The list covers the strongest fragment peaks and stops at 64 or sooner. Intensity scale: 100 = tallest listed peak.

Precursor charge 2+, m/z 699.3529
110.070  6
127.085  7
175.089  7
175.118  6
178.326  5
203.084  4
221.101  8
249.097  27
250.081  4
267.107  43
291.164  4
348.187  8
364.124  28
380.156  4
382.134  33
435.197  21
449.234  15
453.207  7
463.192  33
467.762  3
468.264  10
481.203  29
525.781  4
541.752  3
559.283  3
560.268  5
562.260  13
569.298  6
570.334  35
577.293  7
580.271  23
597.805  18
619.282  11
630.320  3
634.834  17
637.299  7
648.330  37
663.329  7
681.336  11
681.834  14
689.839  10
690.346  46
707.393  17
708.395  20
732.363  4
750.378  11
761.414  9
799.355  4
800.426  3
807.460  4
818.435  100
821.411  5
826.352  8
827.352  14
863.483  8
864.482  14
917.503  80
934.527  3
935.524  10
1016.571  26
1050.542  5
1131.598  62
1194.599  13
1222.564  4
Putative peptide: EHDVVGIAQTGSGK, 0.99
Elemental formula: C58H96N18O22; Mass error: -2.4 ppm; Cleavages seen: 11 of 13; Protein match: ATP-dependent RNA helicase (FGENESH: predicted gene_7.208, A0A0K3CH85); Location: 280-293; Protein's organism: Rhodotorula toruloides; Precursor neutral mass: 1396.691 Da
Fragment assignments:
immonium H	110.07
b2-H2O	249.10
b2	267.11
y3	291.16
y4	348.19
b3-H2O	364.12
b3	382.13
y5	449.23
a4	453.21
b4-H2O	463.19
b4	481.20
y6-H2O	559.28
y6-NH3	560.27
b5-H2O	562.26
y6	577.29
b5	580.27
b6-H2O	619.28
y7-H2O	630.32
y13++	634.83
y7	648.33
p-H2O++	690.35
b7-H2O	732.36
b7	750.38
y8	761.41
y9-H2O	800.43
y9	818.44
b8	821.41
y10	917.50
y11	1016.57
y12	1131.60

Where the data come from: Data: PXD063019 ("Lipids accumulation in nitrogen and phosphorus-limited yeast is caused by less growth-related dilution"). Species listed for the study: Yarrowia lipolytica and Rhodotorula toruloides. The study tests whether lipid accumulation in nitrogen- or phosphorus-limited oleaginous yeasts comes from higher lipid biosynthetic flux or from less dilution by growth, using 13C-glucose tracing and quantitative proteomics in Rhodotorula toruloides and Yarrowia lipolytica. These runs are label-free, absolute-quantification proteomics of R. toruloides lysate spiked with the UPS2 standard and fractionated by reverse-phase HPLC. Sample details: strain: IFO0880; material: cells; method: label-free data-dependent acquisition, Orbitrap Fusion Lumos. Digest: trypsin. The peptide ions were fragmented by HCD.